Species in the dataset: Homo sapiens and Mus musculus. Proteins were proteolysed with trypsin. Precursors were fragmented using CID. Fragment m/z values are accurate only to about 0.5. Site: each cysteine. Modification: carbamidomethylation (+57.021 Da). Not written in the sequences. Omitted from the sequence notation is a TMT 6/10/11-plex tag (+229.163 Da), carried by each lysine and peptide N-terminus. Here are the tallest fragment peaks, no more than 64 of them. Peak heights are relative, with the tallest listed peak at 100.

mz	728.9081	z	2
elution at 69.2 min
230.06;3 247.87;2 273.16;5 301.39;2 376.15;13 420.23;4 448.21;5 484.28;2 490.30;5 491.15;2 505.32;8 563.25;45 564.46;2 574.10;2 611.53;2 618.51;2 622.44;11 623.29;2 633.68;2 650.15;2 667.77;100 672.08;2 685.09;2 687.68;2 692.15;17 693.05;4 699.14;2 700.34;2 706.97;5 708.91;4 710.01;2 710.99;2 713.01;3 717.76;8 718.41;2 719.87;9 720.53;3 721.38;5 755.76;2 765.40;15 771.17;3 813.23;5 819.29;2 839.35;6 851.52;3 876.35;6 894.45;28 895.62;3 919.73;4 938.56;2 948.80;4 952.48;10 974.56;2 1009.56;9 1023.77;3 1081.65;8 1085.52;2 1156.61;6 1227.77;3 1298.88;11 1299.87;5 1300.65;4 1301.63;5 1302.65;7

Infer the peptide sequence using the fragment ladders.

The 2+ precursor at m/z 728.9081 corresponds to a neutral mass of 1455.802 Da.

y-ion ladder, read starting at the C-terminus, from H2O plus a proton (19.018):
y1 376.15: +357.13 = K(+229.16)
y ion 765.40: +389.25 = residues not identified by this step
y ion 894.45: +129.05 = E
y ion 1009.56: +115.11 = D
y ion 1156.61: +147.05 = F
From the last y ion to the whole peptide (MH+): 300.20 = A with the terminal +229.16

b ions: N-terminus first, starting mass one proton (1.007):
b2 448.21: +447.20 = a gap (could be A + F, or A + M(+15.99), or M + S, after taking off the terminal +229.16, in either order)
b3 563.25: +115.04 = D
b4 692.15: +128.90 = E
b5 839.35: +147.20 = F
b6 952.48: +113.13 = L/I
b7 1081.65: +129.17 = E
Interval from the last b ion to the full peptide (MH+ less H2O): 357.15 = K(+229.16)

It matches AFDEFLEK, which is 1455.802 Da by calculation. The masses do not tell L from I, so that choice is not read from the ladders.

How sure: confident, 99%
Assignments:
a1 273.16
y1 376.15
a2 420.23
b2 448.21
y2 or y6++ 505.32
b3 563.25
b4 692.15
b4 isotope 693.05
prec-H2O++ 719.87
y4 765.40
b5 839.35
y5-H2O 876.35
y5 894.45
y5 isotope 895.62
b6 952.48
y6 1009.56
b7 1081.65
y7 1156.61